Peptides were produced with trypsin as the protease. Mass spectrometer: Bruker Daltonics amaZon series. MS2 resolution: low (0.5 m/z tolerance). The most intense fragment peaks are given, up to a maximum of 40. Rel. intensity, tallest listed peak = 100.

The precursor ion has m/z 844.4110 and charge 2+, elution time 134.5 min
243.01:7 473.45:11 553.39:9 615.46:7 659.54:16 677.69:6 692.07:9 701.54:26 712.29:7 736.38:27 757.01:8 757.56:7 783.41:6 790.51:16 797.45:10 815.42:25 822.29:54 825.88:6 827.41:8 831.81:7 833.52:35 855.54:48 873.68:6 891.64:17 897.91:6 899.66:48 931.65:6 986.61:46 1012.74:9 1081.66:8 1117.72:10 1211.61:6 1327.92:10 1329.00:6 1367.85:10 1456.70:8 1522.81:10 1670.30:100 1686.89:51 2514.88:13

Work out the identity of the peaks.
| m/z | ion |
|---|---|
| 473.45 | y5 |
| 553.39 | b6-H2O |
| 659.54 | y7 |
| 736.38 | y15^2 |
| 815.42 | b8-H2O |
| 833.52 | b8 |
| 855.54 | y9 |
| 986.61 | y10 |
| 1117.72 | y11 |
| 1327.92 | y13 |
| 1329.00 | y13+i |
| 1456.70 | b15 |

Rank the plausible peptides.
DTGSPIMMPVGEAGLGR - 99%